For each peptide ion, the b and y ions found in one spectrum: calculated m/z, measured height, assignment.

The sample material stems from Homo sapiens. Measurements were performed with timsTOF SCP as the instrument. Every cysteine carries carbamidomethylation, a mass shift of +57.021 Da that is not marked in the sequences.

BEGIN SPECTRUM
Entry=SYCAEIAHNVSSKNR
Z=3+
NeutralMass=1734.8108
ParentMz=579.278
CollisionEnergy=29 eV
(251.103,23%) [b2]
(289.162,19%) [y2]
(411.133,41%) [b3]
(417.257,34%) [y3]
(471.249,66%) [y8^2]
(482.170,16%) [b4]
(504.289,24%) [y4]
(506.768,48%) [y9^2]
(563.310,36%) [y10^2]
(591.321,76%) [y5]
(627.831,28%) [y11^2]
(663.350,32%) [y12^2]
(690.389,43%) [y6]
(743.365,100%) [y13^2]
(804.432,39%) [y7]
(941.491,39%) [y8]
(1012.528,20%) [y9]
END SPECTRUM

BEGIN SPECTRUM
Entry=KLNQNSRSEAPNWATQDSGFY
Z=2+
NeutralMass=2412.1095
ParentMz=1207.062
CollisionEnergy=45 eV
(329.150,45%) [y2]
(716.289,29%) [y6]
(817.336,33%) [y7]
(841.464,26%) [b7]
(888.373,100%) [y8]
(1074.453,26%) [y9]
(1128.576,41%) [b10]
(1525.751,28%) [b13]
END SPECTRUM

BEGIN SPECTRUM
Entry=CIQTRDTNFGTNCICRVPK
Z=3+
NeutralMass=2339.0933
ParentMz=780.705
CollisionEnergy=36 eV
(244.166,41%) [y2]
(274.122,54%) [b2]
(330.187,55%) [y5^2]
(343.234,92%) [y3]
(438.206,32%) [b7^2]
(466.744,78%) [y7^2]
(495.227,18%) [b8^2]
(523.765,80%) [y8^2]
(574.289,55%) [y9^2]
(597.272,60%) [b10^2]
(659.366,20%) [y5]
(704.817,100%) [b12^2]
(772.450,24%) [y6]
(774.356,19%) [b6]
(783.879,76%) [y13^2]
(841.393,36%) [y14^2]
(875.404,44%) [b7]
(921.390,88%) [b15^2]
(932.480,47%) [y7]
(989.447,21%) [b8]
(999.441,62%) [b16^2]
(1033.997,33%) [y17^2]
(1046.523,29%) [y8]
(1048.975,75%) [b17^2]
(1136.515,64%) [b9]
(1204.593,32%) [y10]
END SPECTRUM

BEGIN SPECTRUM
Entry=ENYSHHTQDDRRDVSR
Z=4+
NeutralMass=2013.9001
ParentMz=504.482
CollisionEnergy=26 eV
(244.093,50%) [b2]
(262.151,63%) [y2]
(361.219,88%) [y3]
(394.728,87%) [y6^2]
(407.156,47%) [b3]
(452.241,100%) [y7^2]
(476.246,64%) [y4]
(624.308,91%) [y10^2]
(869.354,10%) [b7]
(903.476,44%) [y7]
END SPECTRUM

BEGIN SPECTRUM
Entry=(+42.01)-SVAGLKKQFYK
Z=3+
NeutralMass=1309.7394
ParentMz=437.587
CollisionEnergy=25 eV
(310.176,50%) [y2]
(357.177,45%) [b4]
(421.250,73%) [y6^2]
(457.245,51%) [y3]
(477.792,67%) [y7^2]
(506.303,81%) [y8^2]
(541.821,100%) [y9^2]
(585.303,58%) [y4]
(591.356,65%) [y10^2]
(713.398,49%) [y5]
(841.493,50%) [y6]
END SPECTRUM

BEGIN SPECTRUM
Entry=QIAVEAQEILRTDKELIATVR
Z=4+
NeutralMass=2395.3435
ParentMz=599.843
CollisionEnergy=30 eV
(242.150,30%) [b2]
(313.187,37%) [b3]
(375.235,24%) [y3]
(401.245,35%) [y7^2]
(412.255,34%) [b4]
(446.272,100%) [y4]
(465.293,44%) [y8^2]
(522.806,43%) [y9^2]
(559.356,63%) [y5]
(573.330,40%) [y10^2]
(651.380,59%) [y11^2]
(672.440,45%) [y6]
(707.922,40%) [y12^2]
(734.394,35%) [b13^2]
(764.464,58%) [y13^2]
(798.441,57%) [b14^2]
(801.483,34%) [y7]
(828.986,34%) [y14^2]
(893.015,46%) [y15^2]
(928.534,33%) [y16^2]
(929.578,34%) [y8]
(982.520,44%) [b9]
(993.055,36%) [y17^2]
(1044.605,20%) [y9]
(1414.838,6%) [y12]
END SPECTRUM

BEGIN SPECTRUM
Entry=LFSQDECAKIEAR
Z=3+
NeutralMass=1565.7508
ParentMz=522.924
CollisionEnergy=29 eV
(246.156,30%) [y2]
(261.160,26%) [b2]
(375.199,100%) [y3]
(424.226,26%) [y7^2]
(488.283,29%) [y4]
(488.748,46%) [y8^2]
(546.261,40%) [y9^2]
(610.290,41%) [y10^2]
(616.378,25%) [y5]
(653.806,37%) [y11^2]
(661.308,22%) [b11^2]
(687.415,18%) [y6]
(727.341,37%) [y12^2]
(847.445,21%) [y7]
(976.488,18%) [y8]
(1091.515,12%) [y9]
END SPECTRUM

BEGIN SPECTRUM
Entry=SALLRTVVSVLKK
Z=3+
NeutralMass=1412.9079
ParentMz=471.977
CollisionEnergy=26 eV
(371.235,100%) [b7^2]
(385.245,67%) [b4]
(388.292,43%) [y3]
(487.360,20%) [y4]
(515.343,50%) [y9^2]
(541.346,11%) [b5]
(571.885,81%) [y10^2]
(574.392,52%) [y5]
(628.427,66%) [y11^2]
(642.393,64%) [b6]
(673.461,28%) [y6]
(741.462,29%) [b7]
(840.530,69%) [b8]
(927.562,49%) [b9]
END SPECTRUM

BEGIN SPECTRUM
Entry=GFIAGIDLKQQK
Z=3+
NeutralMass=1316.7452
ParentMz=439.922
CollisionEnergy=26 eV
(322.708,75%) [y5^2]
(380.222,87%) [y6^2]
(403.230,54%) [y3]
(465.274,69%) [y8^2]
(500.793,100%) [y9^2]
(531.325,28%) [y4]
(557.335,67%) [y10^2]
(644.409,37%) [y5]
(759.436,45%) [y6]
(929.541,45%) [y8]
(1000.579,35%) [y9]
END SPECTRUM

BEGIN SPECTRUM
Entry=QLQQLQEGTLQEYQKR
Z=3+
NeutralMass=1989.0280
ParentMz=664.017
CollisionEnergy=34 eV
(242.150,59%) [b2]
(303.214,45%) [y2]
(370.208,35%) [b3]
(426.222,17%) [y6^2]
(431.272,22%) [y3]
(482.764,68%) [y7^2]
(498.267,60%) [b4]
(561.799,80%) [y9^2]
(594.336,26%) [y4]
(611.351,45%) [b5]
(626.320,57%) [y10^2]
(690.349,63%) [y11^2]
(723.378,43%) [y5]
(746.891,50%) [y12^2]
(810.921,84%) [y13^2]
(851.437,40%) [y6]
(868.452,100%) [b7]
(874.950,40%) [y14^2]
(908.465,33%) [b15^2]
(964.521,16%) [y7]
END SPECTRUM

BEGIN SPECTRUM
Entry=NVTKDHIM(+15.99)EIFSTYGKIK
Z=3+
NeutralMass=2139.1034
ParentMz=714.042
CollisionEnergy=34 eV
(214.119,32%) [b2]
(260.197,58%) [y2]
(315.166,41%) [b3]
(388.292,39%) [y3]
(443.261,34%) [b4]
(445.313,56%) [y4]
(472.266,37%) [y8^2]
(478.237,54%) [b8^2]
(542.758,79%) [b9^2]
(599.300,55%) [b10^2]
(608.377,49%) [y5]
(666.847,88%) [y11^2]
(672.834,100%) [b11^2]
(695.347,33%) [b6]
(709.424,66%) [y6]
(716.350,34%) [b12^2]
(796.456,36%) [y7]
(808.431,30%) [b7]
(848.406,41%) [b14^2]
(849.432,17%) [y14^2]
(913.479,51%) [y15^2]
(940.964,26%) [b16^2]
(943.525,51%) [y8]
(955.467,38%) [b8]
(964.003,20%) [y16^2]
(1084.509,47%) [b9]
(1185.651,50%) [y10]
END SPECTRUM

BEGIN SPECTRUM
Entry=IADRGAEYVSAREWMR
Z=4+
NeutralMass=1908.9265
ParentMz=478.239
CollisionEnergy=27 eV
(468.229,100%) [y7^2]
(492.239,67%) [y3]
(513.278,52%) [b5]
(517.764,91%) [y8^2]
(584.315,62%) [b6]
(599.295,58%) [y9^2]
(699.335,52%) [y11^2]
(713.358,19%) [b7]
(727.846,82%) [y12^2]
(876.421,89%) [b8]
END SPECTRUM

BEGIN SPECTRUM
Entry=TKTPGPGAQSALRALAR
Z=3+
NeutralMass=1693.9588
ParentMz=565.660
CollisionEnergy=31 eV
(230.150,48%) [b2]
(331.198,28%) [b3]
(359.240,2%) [y3]
(428.250,12%) [b4]
(429.269,22%) [y8^2]
(430.277,20%) [y4]
(463.241,19%) [b10^2]
(485.272,14%) [b5]
(498.759,19%) [b11^2]
(555.301,22%) [b12^2]
(557.328,17%) [y11^2]
(582.325,20%) [b6]
(605.854,25%) [y12^2]
(634.365,55%) [y13^2]
(639.346,15%) [b7]
(682.891,100%) [y14^2]
(725.412,21%) [b15^2]
(733.415,25%) [y15^2]
(770.500,13%) [y7]
(838.442,16%) [b9]
(857.532,17%) [y8]
(996.511,7%) [b11]
(1265.696,12%) [b13]
END SPECTRUM

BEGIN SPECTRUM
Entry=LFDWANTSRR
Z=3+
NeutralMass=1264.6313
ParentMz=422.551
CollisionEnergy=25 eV
(261.160,34%) [b2]
(418.252,27%) [y3]
(445.733,100%) [y7^2]
(503.247,84%) [y8^2]
(576.781,53%) [y9^2]
(704.380,18%) [y6]
(890.459,32%) [y7]
END SPECTRUM